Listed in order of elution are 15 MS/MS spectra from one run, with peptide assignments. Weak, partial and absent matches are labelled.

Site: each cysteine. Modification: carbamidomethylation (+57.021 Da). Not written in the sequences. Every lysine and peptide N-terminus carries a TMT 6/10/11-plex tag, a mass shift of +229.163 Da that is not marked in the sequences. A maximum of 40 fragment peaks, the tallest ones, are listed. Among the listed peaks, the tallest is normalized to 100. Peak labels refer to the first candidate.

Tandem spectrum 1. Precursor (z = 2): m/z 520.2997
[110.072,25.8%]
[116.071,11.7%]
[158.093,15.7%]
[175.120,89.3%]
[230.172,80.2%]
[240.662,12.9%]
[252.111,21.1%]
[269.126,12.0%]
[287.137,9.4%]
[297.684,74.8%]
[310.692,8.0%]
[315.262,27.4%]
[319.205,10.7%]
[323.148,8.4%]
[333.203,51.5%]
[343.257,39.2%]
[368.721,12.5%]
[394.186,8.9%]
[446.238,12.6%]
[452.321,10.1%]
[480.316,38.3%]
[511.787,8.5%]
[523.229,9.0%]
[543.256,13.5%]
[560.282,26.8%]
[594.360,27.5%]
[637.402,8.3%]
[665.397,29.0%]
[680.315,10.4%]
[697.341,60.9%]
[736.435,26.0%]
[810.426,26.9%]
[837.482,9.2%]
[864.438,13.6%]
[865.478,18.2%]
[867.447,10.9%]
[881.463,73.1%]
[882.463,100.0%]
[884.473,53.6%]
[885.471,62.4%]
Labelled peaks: y1 +R = 175.120, y4 +AAE = 446.238, y5 +N = 560.282, y6 +H = 697.341, b1 +L = 343.257, b2 +H = 480.316, b3 +N = 594.360, b4 +A = 665.397, b4++ = 333.203, b5 +A = 736.435, b5++ = 368.721, b6 +E = 865.478, y1-NH3 = 158.093, y2-NH3 = 287.137, y5-NH3 = 543.256, y6-NH3 = 680.315, a1 = 315.262, a2 = 452.321, a4 = 637.402, a6 = 837.482, precursor-NH3++ = 511.787, internal-HN = 252.111, internal-HNA = 323.148, internal-HNAA = 394.186, imm(H) = 110.072, tag ion = 230.172
What it could be:
1. LHNAAER (0.99)

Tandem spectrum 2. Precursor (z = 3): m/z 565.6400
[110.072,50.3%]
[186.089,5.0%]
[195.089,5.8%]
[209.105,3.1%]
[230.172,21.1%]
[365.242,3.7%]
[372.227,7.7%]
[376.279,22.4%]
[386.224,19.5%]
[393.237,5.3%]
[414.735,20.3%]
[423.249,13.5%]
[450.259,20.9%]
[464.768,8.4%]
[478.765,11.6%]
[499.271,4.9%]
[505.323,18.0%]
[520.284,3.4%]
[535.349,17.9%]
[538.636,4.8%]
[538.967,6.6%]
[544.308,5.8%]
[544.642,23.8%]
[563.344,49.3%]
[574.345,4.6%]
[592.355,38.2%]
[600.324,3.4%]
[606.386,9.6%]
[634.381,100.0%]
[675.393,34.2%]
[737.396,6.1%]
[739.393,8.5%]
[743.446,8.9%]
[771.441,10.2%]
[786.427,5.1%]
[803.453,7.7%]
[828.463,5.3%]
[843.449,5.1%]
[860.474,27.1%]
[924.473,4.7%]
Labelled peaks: y1 +K = 376.279, y2 +E = 505.323, y3 +S = 592.355, y4 +M(ox) = 739.393, y6 +GQ = 924.473, b1 +Y = 393.237, b2 +G = 450.259, b3 +I = 563.344, b4 +A = 634.381, b5 +H = 771.441, b5++ = 386.224, b6 +G = 828.463, b6++ = 414.735, b7++ +Q = 478.765, y3-H2O = 574.345, y4-CH4SO = 675.393, y5-CH4SO = 803.453, y6-CH4SO = 860.474, a1 = 365.242, a3 = 535.349, a4 = 606.386, a5 = 743.446, precursor-CH4SO+++ = 544.308, internal-GQ = 186.089, internal-HG = 195.089, internal-AH = 209.105, imm(H) = 110.072, tag ion = 230.172
What it could be:
1. YGIAHGQM(ox)SEK (0.99)

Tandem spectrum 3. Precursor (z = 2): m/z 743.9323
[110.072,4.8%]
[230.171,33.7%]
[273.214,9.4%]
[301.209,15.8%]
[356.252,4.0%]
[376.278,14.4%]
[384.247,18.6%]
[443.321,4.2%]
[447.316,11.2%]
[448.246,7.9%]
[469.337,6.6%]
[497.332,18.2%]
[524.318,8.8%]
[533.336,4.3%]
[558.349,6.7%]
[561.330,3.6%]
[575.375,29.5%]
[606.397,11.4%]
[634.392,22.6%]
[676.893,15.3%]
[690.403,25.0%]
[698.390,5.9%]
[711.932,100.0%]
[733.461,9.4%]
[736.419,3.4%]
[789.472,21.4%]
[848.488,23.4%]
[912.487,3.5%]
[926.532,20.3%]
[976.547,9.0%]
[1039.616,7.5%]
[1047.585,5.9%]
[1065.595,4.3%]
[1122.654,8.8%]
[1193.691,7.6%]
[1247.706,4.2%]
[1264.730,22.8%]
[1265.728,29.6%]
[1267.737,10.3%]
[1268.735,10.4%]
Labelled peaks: y1 +K = 376.278, y2 +A = 447.316, y3 +Q = 575.375, y4 +D = 690.403, y5 +V = 789.472, y6 +H = 926.532, y7 +L = 1039.616, b1 +A = 301.209, b2 +M(ox) = 448.246, b3 +L = 561.330, b4 +H = 698.390, b6 +VD = 912.487, y3-NH3 = 558.349, y8-CH4SO = 1122.654, b2-CH4SO = 384.247, b3-CH4SO = 497.332, b4-CH4SO = 634.392, b5-CH4SO = 733.461, b6-CH4SO = 848.488, b7-CH4SO = 976.547, b8-CH4SO = 1047.585, a1 = 273.214, a3 = 533.336, precursor-CH4SO++ = 711.932, imm(H) = 110.072, tag ion = 230.171
What it could be:
1. AM(ox)LHVDQAK (0.99)

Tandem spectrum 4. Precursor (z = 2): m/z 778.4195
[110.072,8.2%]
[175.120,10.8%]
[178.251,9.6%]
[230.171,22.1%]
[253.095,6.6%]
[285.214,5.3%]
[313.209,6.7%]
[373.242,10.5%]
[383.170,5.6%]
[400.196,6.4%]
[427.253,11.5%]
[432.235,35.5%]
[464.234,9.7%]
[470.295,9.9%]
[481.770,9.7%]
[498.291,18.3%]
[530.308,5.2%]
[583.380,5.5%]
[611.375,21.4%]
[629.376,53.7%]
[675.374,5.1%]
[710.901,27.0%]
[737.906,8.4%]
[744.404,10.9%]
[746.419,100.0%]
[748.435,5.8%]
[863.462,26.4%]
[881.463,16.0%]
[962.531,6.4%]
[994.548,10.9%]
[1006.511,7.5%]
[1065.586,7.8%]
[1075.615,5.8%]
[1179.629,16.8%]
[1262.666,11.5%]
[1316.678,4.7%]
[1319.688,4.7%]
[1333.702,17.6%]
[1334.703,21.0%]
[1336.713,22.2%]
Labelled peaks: y1 +R = 175.120, y4 +LNQ = 530.308, y5 +V = 629.376, y6 +D = 744.404, y7 +H = 881.463, y8 +L = 994.548, y9 +A = 1065.586, y10 +N = 1179.629, b4 = 675.374, b6++ +HD = 464.234, y3-NH3 = 400.196, y7-H2O++ = 432.235, b2-CH4SO = 427.253, b3-CH4SO = 498.291, b4-CH4SO = 611.375, b5-CH4SO = 748.435, b6-CH4SO = 863.462, b7-CH4SO = 962.531, b8-CH4SO = 1075.615, precursor-CH4SO++ = 746.419, imm(H) = 110.072, tag ion = 230.171
What it could be:
1. M(ox)NALHDVLNQR (0.99)

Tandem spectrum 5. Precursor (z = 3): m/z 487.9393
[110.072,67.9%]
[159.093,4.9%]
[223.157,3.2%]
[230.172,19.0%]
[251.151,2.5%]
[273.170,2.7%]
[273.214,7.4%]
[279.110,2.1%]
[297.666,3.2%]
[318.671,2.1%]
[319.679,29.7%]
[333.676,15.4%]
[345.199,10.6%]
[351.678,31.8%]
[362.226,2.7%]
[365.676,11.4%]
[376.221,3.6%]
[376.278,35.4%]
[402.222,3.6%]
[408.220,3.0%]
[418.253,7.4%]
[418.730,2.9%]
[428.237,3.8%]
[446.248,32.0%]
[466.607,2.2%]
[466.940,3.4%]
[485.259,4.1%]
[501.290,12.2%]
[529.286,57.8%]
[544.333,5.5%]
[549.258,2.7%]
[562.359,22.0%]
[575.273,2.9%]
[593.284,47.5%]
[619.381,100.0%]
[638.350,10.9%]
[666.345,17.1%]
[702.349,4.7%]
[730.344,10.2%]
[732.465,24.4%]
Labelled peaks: y1 +K = 376.278, y2 +W = 562.359, y3 +G = 619.381, y4 +L = 732.465, b1 +D = 345.199, b2 +T = 446.248, b3 +M(ox) = 593.284, b4 +H = 730.344, b4++ = 365.676, y2-NH3++ = 273.170, b2-H2O = 428.237, b3-CH4SO = 529.286, b3-H2O = 575.273, b4-CH4SO = 666.345, a2 = 418.253, a4 = 702.349, precursor-CH4SO+++ = 466.607, internal-HL-CO = 223.157, internal-HL = 251.151, imm(H) = 110.072, imm(W) = 159.093, tag ion = 230.172, precursor-CH4SO+++ iso1 = 466.940
What it could be:
1. DTM(ox)HLGWK (0.99)

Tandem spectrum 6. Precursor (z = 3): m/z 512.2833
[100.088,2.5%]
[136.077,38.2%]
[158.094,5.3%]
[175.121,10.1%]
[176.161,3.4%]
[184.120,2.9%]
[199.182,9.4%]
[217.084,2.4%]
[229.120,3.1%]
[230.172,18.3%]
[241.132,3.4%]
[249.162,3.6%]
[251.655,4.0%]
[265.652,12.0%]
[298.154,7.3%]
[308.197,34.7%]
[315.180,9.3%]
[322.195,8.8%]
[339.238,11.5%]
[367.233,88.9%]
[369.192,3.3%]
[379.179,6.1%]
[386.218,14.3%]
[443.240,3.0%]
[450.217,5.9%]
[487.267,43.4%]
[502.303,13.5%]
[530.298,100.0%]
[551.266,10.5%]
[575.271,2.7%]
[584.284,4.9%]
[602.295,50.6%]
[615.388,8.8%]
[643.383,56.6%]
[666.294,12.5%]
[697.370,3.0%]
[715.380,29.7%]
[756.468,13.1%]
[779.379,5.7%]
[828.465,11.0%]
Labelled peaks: y1 +R = 175.121, y3 +GM(ox) = 379.179, y4 +A = 450.217, y5 +T = 551.266, y6 +D = 666.294, y7 +I = 779.379, b1 +H = 367.233, b1++ = 184.120, b2 +Y = 530.298, b2++ = 265.652, b3 +I = 643.383, b3++ = 322.195, b4 +I = 756.468, y1-NH3 = 158.094, y3-CH4SO = 315.180, y4-CH4SO = 386.218, y5-CH4SO = 487.267, y6-CH4SO = 602.295, y7-CH4SO = 715.380, y8-CH4SO = 828.465, a1 = 339.238, a2 = 502.303, a3 = 615.388, internal-DT = 217.084, internal-ID = 229.120, imm(Y) = 136.077, tag ion = 230.172
What it could be:
1. HYIIIDTAGM(ox)R (0.99)

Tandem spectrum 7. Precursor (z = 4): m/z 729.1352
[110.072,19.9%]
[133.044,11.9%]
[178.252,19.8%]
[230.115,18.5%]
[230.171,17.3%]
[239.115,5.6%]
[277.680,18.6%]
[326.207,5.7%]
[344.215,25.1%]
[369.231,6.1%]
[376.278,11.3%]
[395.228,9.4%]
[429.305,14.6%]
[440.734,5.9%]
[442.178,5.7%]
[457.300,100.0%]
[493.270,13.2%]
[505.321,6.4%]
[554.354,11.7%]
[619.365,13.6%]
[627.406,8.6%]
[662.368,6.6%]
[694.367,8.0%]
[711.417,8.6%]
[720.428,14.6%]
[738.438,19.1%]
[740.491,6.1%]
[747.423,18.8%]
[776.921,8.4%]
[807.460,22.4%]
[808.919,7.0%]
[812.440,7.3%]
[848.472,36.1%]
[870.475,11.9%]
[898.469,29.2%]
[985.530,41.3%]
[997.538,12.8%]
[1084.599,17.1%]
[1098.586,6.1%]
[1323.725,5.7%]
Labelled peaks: y1 +K = 376.278, y2 +E = 505.321, y3 +N = 619.365, y4 +Q = 747.423, y5 +T = 848.472, y6 +H = 985.530, y6++ = 493.270, y7 +V = 1084.599, y8+++ +V = 395.228, y10++ +GM(ox) = 694.367, y12++ +TQ = 808.919, b1 +N = 344.215, b2 +L = 457.300, b3 +P = 554.354, b5 +PS = 738.438, b6 +C = 898.469, b7 +V = 997.538, b8 +T = 1098.586, y10-CH4SO = 1323.725, y10-CH4SO++ = 662.368, y12-CH4SO++ = 776.921, b5-H2O = 720.428, a2 = 429.305, a6 = 870.475, internal-TQ = 230.115, internal-HT = 239.115, internal-PPSC = 442.178, imm(H) = 110.072, imm(C(cam)) = 133.044, tag ion = 230.171
What it could be:
1. NLPPSCVTQATQGM(ox)VVHTQNEK (0.99)

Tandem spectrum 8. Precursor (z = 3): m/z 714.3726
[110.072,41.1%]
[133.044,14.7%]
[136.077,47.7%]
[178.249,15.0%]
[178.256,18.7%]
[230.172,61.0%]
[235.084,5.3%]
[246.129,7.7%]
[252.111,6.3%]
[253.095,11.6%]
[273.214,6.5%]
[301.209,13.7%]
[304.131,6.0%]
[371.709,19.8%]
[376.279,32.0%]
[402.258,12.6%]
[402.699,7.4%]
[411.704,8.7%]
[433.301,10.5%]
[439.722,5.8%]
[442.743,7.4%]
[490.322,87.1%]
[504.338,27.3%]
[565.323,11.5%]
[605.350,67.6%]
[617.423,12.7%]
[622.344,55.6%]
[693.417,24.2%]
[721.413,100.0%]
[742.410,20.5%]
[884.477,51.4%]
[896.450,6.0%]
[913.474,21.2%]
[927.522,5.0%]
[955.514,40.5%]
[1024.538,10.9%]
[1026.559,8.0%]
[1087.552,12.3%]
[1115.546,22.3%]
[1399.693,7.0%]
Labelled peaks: y1 +K = 376.279, y2 +G = 433.301, y3 +G = 490.322, y4 +D = 605.350, y5 +H = 742.410, y5++ = 371.709, y7 +GN = 913.474, y8 +L = 1026.559, b1 +A = 301.209, b2 +T = 402.258, b3 +Y = 565.323, b4 +G = 622.344, b5 +V = 721.413, b6 +Y = 884.477, b7 +A = 955.514, b8 +C = 1115.546, b11 +LGN = 1399.693, y7-NH3 = 896.450, a1 = 273.214, a5 = 693.417, a7 = 927.522, a8 = 1087.552, internal-NH = 252.111, internal-HD = 253.095, imm(H) = 110.072, imm(C(cam)) = 133.044, imm(Y) = 136.077, tag ion = 230.172
What it could be:
1. ATYGVYACLGNHDGGK (0.99)

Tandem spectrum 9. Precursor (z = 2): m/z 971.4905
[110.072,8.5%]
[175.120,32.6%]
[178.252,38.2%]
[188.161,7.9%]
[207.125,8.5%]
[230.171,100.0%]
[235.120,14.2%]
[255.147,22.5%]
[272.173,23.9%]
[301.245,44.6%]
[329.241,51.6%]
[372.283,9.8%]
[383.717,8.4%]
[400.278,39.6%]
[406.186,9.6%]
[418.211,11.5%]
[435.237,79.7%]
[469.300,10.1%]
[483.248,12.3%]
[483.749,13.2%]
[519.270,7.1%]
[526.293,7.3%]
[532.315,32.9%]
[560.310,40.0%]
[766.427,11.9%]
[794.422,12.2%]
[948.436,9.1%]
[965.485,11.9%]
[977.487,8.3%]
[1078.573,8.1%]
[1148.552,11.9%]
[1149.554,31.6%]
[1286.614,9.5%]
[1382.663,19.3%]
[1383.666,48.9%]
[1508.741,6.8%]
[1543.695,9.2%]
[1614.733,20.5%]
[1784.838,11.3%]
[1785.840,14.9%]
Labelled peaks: y1 +R = 175.120, y2 +P = 272.173, y3 +Y = 435.237, y7 = 977.487, y9 +GN = 1148.552, y11 +PH = 1382.663, b1 +V = 329.241, b2 +A = 400.278, b3 +C = 560.310, b5 +PH = 794.422, b7 +GN = 965.485, b7++ = 483.248, b8 +I = 1078.573, y2-NH3 = 255.147, y3-NH3 = 418.211, a1 = 301.245, a2 = 372.283, a3 = 532.315, a5 = 766.427, internal-PH-CO = 207.125, internal-PH = 235.120, internal-PHGN = 406.186, internal-PHGNI = 519.270, imm(H) = 110.072, tag ion = 230.171, b7++ iso1 = 483.749
What it could be:
1. VACPHGNIQWDYPR (0.99)

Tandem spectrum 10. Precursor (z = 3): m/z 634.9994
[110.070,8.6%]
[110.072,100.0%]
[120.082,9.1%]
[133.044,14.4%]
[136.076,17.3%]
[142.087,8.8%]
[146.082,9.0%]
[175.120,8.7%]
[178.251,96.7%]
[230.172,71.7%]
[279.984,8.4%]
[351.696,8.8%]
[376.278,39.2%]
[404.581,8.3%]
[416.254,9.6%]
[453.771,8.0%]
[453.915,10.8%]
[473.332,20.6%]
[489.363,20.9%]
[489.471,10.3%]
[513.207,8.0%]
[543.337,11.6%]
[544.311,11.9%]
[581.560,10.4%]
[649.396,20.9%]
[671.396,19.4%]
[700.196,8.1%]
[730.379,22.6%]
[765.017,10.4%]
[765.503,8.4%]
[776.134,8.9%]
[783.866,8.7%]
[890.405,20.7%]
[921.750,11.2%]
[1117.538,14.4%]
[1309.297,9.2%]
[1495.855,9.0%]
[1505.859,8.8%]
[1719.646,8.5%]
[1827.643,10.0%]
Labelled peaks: y1 +K = 376.278, y2 +I = 489.363, y3 +C = 649.396, b1 +W = 416.254, b2 +Q = 544.311, b4 +AD = 730.379, b5 +C = 890.405, b7 +LN = 1117.538, imm(H) = 110.072, imm(C(cam)) = 133.044, tag ion = 230.172
What it could be:
1. WQADCLNHCIK (0.99)

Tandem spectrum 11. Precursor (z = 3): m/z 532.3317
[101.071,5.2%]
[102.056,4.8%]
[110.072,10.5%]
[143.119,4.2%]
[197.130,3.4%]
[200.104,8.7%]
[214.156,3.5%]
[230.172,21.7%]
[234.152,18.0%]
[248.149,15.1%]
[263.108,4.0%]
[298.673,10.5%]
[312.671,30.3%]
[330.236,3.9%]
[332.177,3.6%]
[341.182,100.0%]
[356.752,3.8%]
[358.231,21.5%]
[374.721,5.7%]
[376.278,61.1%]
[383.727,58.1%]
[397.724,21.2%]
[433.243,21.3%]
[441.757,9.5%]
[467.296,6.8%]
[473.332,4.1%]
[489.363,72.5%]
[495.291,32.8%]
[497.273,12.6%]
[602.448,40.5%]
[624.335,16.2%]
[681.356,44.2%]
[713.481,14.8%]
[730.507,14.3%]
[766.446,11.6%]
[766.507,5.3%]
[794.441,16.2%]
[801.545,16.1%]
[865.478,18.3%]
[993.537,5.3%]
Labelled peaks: y1 +K = 376.278, y4 +LLQ = 730.507, y5 +A = 801.545, b4 = 681.356, b4++ = 341.182, b5 +L = 794.441, b5++ = 397.724, b6 +A = 865.478, b6++ = 433.243, y4-NH3 = 713.481, b4-H2O++ = 332.177, a5 = 766.446, internal-AQ = 200.104, imm(Q) = 101.071, imm(H) = 110.072, tag ion = 230.172
What it could be:
1. HDAQLALLQK (0.65)
2. HDAQLLALQK (0.10)

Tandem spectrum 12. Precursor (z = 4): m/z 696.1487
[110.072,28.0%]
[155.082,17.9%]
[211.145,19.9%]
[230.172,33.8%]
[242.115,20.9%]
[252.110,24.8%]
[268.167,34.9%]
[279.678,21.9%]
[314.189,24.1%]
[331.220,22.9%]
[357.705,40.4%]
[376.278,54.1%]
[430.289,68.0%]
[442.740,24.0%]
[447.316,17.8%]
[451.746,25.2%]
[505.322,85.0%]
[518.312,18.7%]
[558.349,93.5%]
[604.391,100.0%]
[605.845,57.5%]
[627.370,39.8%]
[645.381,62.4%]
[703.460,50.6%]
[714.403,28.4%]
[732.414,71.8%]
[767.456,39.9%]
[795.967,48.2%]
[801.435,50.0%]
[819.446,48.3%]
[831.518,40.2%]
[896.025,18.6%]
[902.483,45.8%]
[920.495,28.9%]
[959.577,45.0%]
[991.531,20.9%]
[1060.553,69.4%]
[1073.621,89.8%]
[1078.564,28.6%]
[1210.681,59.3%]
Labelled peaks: y1 +K = 376.278, y2 +E = 505.322, y3 +V = 604.391, y4 +V = 703.460, y5 +Q = 831.518, y6 +Q = 959.577, y7 +N = 1073.621, y8 +H = 1210.681, y8++ = 605.845, y11++ +PLI = 767.456, y12++ +G = 795.967, y14++ +SL = 896.025, b1 +T = 331.220, b2 +V = 430.289, b3 +Q = 558.349, b4 +S = 645.381, b5 +S = 732.414, b6 +S = 819.446, b7 +T = 920.495, b8 +A = 991.531, b9 +S = 1078.564, b4-H2O = 627.370, b5-H2O = 714.403, b6-H2O = 801.435, b7-H2O = 902.483, b9-H2O = 1060.553, internal-GP = 155.082, internal-PL = 211.145, internal-HN = 252.110, internal-LGP = 268.167, imm(H) = 110.072, tag ion = 230.172
What it could be:
1. TVQSSSTASLGPLIHNQQVVEK (0.99)

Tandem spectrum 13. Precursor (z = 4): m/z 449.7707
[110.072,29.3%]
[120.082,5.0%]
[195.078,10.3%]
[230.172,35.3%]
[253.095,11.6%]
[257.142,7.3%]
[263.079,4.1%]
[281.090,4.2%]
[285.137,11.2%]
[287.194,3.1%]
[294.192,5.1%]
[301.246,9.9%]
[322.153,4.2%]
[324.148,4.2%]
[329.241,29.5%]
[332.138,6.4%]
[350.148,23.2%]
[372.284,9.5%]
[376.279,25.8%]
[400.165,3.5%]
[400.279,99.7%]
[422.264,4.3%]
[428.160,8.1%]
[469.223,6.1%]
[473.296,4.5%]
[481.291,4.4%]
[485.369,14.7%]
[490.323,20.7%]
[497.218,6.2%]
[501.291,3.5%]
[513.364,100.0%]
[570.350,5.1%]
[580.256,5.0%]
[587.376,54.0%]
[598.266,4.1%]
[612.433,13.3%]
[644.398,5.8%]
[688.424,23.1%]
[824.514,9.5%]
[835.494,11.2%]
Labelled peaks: y1 +K = 376.279, y2 +N = 490.323, y3 +P = 587.376, y3++ = 294.192, y4 +T = 688.424, y5 +F = 835.494, b1 +V = 329.241, b2 +A = 400.279, b3 +L = 513.364, b4 +V = 612.433, b6 +PD = 824.514, b7++ +H = 481.291, y2-NH3 = 473.296, y3-NH3 = 570.350, a1 = 301.246, a2 = 372.284, a3 = 485.369, internal-DH = 253.095, internal-HF-CO = 257.142, internal-HF = 285.137, internal-PDH = 350.148, internal-DHF = 400.165, internal-PDHF = 497.218, internal-PDHFT = 598.266, imm(H) = 110.072, imm(F) = 120.082, tag ion = 230.172
What it could be:
1. VALVPDHFTPNK (0.99)

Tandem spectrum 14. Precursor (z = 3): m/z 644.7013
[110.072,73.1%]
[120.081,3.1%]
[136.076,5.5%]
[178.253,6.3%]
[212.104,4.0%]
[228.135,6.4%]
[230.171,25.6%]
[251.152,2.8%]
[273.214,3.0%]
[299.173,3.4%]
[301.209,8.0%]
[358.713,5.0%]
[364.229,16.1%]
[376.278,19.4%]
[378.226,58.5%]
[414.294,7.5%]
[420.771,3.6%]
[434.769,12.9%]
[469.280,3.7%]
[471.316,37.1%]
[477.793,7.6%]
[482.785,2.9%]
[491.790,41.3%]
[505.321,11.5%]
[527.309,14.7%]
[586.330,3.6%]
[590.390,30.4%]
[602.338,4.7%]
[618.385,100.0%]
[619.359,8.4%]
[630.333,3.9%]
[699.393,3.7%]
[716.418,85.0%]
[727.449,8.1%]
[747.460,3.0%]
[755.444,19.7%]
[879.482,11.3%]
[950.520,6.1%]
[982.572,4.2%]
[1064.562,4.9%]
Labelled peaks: y1 +K = 376.278, y2 +E = 505.321, y3 +N = 619.359, y4 +P = 716.418, y4++ = 358.713, y5 +Y = 879.482, y6 +A = 950.520, y7 +N = 1064.562, b1 +A = 301.209, b2 +L = 414.294, b3 +G = 471.316, b4 +F = 618.385, b5 +H = 755.444, b5++ = 378.226, b6++ +L = 434.769, b7 +N = 982.572, b7++ = 491.790, b8++ +A = 527.309, y3-NH3 = 602.338, y4-NH3 = 699.393, b7-H2O++ = 482.785, a1 = 273.214, a4 = 590.390, a5 = 727.449, internal-PN = 212.104, internal-LN = 228.135, internal-HL = 251.152, internal-LNA = 299.173, imm(H) = 110.072, imm(F) = 120.081, imm(Y) = 136.076, tag ion = 230.171
What it could be:
1. ALGFHLNAYPNEK (0.99)

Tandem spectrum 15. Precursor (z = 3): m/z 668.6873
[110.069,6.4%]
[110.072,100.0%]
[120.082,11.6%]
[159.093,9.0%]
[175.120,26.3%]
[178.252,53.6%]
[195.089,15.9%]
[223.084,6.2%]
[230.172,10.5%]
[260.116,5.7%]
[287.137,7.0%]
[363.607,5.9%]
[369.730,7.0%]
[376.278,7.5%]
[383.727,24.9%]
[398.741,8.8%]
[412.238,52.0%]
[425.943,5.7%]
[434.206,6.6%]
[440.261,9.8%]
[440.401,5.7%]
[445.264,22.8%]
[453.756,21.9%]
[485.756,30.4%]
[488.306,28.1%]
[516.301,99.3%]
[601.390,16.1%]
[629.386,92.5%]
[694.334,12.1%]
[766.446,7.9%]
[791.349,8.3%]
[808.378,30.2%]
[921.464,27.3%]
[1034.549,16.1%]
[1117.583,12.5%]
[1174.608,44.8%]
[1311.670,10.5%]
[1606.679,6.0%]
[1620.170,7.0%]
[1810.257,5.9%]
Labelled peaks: y1 +R = 175.120, y5 = 694.334, y6 +N = 808.378, y7 +L = 921.464, y8 +L = 1034.549, b2 +TN = 445.264, b3 +A = 516.301, b4 +I = 629.386, b5 +H = 766.446, b5++ = 383.727, b6++ +G = 412.238, b7++ +M(ox) = 485.756, y2-NH3 = 287.137, y3-NH3 = 434.206, y6-NH3 = 791.349, y9-CH4SO = 1117.583, y10-CH4SO = 1174.608, y11-CH4SO = 1311.670, a3 = 488.306, a4 = 601.390, internal-HG = 195.089, imm(H) = 110.072, imm(F) = 120.082, imm(W) = 159.093, tag ion = 230.172
What it could be:
1. TNAIHGM(ox)LLNGWFER (0.99)

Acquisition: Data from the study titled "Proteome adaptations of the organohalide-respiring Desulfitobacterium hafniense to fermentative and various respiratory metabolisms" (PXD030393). The sample was prepared from Desulfitobacterium hafniense DCB-2. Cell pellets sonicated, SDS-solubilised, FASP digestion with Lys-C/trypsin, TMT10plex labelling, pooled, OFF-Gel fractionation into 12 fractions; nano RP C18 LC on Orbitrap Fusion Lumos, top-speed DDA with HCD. Conditions of this sample: strain: DCB-2; material: cells; extract: OFF-Gel peptide fraction; fraction: 09. Cleaved with trypsin. Tandem mass spectra were obtained on Orbitrap Fusion Lumos by means of HCD fragmentation.